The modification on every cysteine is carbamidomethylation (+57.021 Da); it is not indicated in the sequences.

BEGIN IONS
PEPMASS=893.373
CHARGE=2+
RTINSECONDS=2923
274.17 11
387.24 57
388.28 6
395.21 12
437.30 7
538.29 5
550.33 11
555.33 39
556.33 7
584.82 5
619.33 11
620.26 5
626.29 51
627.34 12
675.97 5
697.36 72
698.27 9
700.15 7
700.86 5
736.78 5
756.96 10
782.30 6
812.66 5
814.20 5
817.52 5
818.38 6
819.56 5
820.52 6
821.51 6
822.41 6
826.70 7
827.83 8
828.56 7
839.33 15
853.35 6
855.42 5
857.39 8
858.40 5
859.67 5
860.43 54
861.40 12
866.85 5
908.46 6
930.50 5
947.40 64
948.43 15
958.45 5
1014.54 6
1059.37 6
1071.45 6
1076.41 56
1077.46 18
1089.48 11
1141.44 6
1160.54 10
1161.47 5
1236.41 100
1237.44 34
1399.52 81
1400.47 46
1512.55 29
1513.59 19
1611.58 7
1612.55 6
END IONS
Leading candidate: CLLYCESYAACGYR
How sure: 0.99
Elemental formula: C76H112N20O24S3 | Share of listed intensity explained: 84% | From protein: Aminoglycoside phosphotransferase domain-containing protein (TCDM_08893, V5BFW1) | Protein positions: 507-520
Peak labels:
b2 274.17
b3 387.24
b3 M+1 388.28
y3 395.21
y4-NH3 538.29
b4 550.33
y4 555.33
y4 M+1 556.33
y5 626.29
y5 M+1 627.34
y6 697.36
y6 M+1 698.27
y12²⁺ 756.96
b6 839.33
y7 860.43
y7 M+1 861.40
b7-H2O 908.46
y8-NH3 930.50
y8 947.40
y8 M+1 948.43
y9-NH3 1059.37
b8-H2O 1071.45
y9 1076.41
y9 M+1 1077.46
b8 1089.48
b9 1160.54
b9 M+1 1161.47
y10 1236.41
y10 M+1 1237.44
y11 1399.52
y11 M+1 1400.47
y12 1512.55
y12 M+1 1513.59
b13 1611.58
b13 M+1 1612.55

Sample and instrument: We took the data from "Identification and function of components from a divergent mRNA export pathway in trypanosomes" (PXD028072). This sample is of Trypanosoma cruzi Dm28c origin. The sample: strain: Dm28c; treatment: pull-down bait TcSub2. Protease used: trypsin. MS/MS acquired on LTQ Orbitrap XL ETD. Low-resolution MS/MS; allow 0.5 m/z on fragment masses.